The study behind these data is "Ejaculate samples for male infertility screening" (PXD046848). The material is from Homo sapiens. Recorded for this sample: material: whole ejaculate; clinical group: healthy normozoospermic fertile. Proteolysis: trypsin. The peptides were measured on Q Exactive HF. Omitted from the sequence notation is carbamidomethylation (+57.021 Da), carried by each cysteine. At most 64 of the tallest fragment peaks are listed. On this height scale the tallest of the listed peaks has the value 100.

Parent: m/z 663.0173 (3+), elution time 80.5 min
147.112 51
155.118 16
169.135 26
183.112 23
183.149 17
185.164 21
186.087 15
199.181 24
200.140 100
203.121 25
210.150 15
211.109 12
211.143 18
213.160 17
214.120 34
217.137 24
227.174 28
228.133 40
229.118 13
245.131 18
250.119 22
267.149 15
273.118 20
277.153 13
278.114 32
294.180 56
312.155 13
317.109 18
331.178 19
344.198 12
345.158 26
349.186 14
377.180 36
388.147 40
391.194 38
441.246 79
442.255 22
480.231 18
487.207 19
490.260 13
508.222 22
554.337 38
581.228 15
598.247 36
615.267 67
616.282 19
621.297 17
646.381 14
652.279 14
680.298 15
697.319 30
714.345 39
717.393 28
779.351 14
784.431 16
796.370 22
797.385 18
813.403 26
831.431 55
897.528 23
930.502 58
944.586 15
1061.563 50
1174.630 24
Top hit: NLDSNAVVIMVNYIFFK (very strong)
PTMs: none; Chemical formula: C93H143N21O25S; Error: +0.8 ppm; Share of listed intensity explained: 72%; Cleavages seen: 12 of 16; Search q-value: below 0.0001; From protein: Plasma serine protease inhibitor (SERPINA5, P05154); Position in protein: 190-206; Organism: Homo sapiens; Neutral mass: 1986.030 Da; Order taken from the database: N1-L2, D3-A6
Labelled peaks: 147.112 is y1 | 185.164 is int. VI-CO | 186.087 is int. NA | 200.140 is a2 | 211.109 is b2-NH3 | 213.160 is int. VI | 214.120 is int. VN | 217.137 is int. IM-CO | 228.133 is b2 | 229.118 is int. LD | 245.131 is int. IM | 250.119 is int. NY-CO | 273.118 is int. SNA | 277.153 is y2-NH3 | 278.114 is int. NY | 294.180 is y2 | 317.109 is int. DSN | 344.198 is int. VIM | 345.158 is int. MVN | 377.180 is int. VNY | 388.147 is int. DSNA | 391.194 is int. NYI | 441.246 is y3 | 490.260 is int. VNYI | 508.222 is int. MVNY | 554.337 is y4 | 598.247 is b6-NH3 | 615.267 is b6 | 697.319 is b7-NH3 | 714.345 is b7 | 717.393 is y5 | 796.370 is b8-NH3 | 813.403 is b8 | 831.431 is y6 | 930.502 is y7 | 1061.563 is y8 | 1174.630 is y9